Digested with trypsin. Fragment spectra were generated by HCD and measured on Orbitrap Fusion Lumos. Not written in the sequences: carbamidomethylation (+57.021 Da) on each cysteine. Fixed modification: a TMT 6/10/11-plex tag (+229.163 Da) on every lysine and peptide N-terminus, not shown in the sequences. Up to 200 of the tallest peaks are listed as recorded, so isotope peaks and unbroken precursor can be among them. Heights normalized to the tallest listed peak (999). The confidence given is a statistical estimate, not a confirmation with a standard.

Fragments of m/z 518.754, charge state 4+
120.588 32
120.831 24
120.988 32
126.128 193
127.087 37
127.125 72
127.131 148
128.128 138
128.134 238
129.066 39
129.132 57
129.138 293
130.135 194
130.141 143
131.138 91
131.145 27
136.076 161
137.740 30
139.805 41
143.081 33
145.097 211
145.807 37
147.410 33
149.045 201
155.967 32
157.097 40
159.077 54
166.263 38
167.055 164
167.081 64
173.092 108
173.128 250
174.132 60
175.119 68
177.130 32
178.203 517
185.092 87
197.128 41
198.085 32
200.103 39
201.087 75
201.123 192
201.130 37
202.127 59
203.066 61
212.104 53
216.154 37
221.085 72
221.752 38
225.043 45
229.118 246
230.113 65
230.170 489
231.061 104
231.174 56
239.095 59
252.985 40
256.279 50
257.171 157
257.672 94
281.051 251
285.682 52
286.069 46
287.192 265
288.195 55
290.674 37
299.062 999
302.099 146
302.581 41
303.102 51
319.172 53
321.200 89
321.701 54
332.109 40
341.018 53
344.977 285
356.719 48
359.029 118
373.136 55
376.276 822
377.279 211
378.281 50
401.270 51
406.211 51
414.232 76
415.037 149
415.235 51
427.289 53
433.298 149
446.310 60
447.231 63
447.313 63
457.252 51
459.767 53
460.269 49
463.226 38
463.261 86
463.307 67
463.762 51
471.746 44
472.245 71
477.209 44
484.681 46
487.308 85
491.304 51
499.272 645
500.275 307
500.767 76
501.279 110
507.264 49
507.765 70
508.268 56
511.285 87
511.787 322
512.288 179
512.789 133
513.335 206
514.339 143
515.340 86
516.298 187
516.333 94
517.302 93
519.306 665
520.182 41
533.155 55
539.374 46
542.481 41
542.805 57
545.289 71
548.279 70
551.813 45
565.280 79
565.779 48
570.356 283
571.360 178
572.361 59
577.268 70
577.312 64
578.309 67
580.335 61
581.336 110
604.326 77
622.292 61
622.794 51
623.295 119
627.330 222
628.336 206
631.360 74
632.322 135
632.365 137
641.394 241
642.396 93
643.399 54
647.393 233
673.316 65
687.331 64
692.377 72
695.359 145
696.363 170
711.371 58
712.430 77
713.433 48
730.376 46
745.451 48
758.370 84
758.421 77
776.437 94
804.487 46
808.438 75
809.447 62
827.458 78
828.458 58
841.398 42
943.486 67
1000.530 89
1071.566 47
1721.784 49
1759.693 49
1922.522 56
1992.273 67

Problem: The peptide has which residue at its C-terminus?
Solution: K, lysine.

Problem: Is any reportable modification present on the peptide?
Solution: The answer is no.

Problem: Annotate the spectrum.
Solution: 126.128 = reporter, 127.125 = reporter, 127.131 = reporter, 128.128 = reporter, 128.134 = reporter, 129.132 = reporter, 129.138 = reporter, 130.135 = reporter, 130.141 = reporter, 131.138 = reporter, 131.145 = reporter, 200.103 = internal AAG, 230.170 = whole tag, 231.174 = whole tag+i, 257.171 = y2^2, 257.672 = y2^2+i, 285.682 = y3^2, 287.192 = b1, 288.195 = b1+i, 302.099 = internal DDA, 303.102 = internal DDA+i, 321.200 = y4^2, 321.701 = y4^2+i, 332.109 = internal TDD, 356.719 = y5^2, 373.136 = internal ADDA, 376.276 = y1, 377.279 = y1+i, 378.281 = y1+2i, 414.232 = y6^2, 471.746 = y7^2, 499.272 = b3, 500.275 = b3+i, 501.279 = b3+2i, 507.264 = y8^2, 513.335 = y2, 514.339 = y2+i, 515.340 = y2+2i, 570.356 = y3, 571.360 = y3+i, 572.361 = y3+2i, 622.292 = y10^2, 622.794 = y10^2+i, 627.330 = b4, 641.394 = y4, 642.396 = y4+i, 643.399 = y4+2i, 712.430 = y5, 713.433 = y5+i, 827.458 = y6, 828.458 = y6+i

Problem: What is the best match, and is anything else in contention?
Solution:
  GPDQTTDDADDAAGHK [confident, 99%]

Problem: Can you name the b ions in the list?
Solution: b1, b3 and b4.